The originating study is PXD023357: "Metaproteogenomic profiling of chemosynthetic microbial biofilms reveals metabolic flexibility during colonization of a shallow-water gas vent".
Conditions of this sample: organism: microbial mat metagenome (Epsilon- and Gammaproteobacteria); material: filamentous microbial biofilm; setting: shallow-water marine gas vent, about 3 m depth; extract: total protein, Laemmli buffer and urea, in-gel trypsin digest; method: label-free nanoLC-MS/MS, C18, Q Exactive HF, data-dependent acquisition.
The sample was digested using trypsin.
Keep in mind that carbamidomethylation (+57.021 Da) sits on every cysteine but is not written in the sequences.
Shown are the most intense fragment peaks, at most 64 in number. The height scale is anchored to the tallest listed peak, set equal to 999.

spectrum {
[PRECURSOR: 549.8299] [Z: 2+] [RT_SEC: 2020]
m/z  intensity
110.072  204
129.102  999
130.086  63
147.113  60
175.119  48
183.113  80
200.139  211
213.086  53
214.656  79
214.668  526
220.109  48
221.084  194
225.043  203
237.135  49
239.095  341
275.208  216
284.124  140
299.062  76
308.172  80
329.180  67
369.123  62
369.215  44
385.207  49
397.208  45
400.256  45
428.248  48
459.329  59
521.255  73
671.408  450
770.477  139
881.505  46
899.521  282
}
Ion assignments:
* 129.102 = y1-H2O
* 130.086 = y1-NH3
* 147.113 = y1
* 183.113 = b2-NH3
* 200.139 = b2
* 275.208 = y2
* 284.124 = internal PDA
* 329.180 = b3
* 397.208 = internal PDAI
* 400.256 = a4
* 428.248 = b4
* 459.329 = y4
* 671.408 = y6
* 770.477 = y7
* 881.505 = y8-H2O
* 899.521 = y8
Likeliest peptide: AKEVPDAIKK
How sure: 99%
PTMs: none | Theoretical neutral mass: 1097.6445 Da | Matched intensity: 58% | Cleavages seen: 6 of 9 | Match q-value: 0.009 | Observed mass: 1097.645 Da | Order not fixed by the main ion series: A1-K2, P5-D6, A7-I8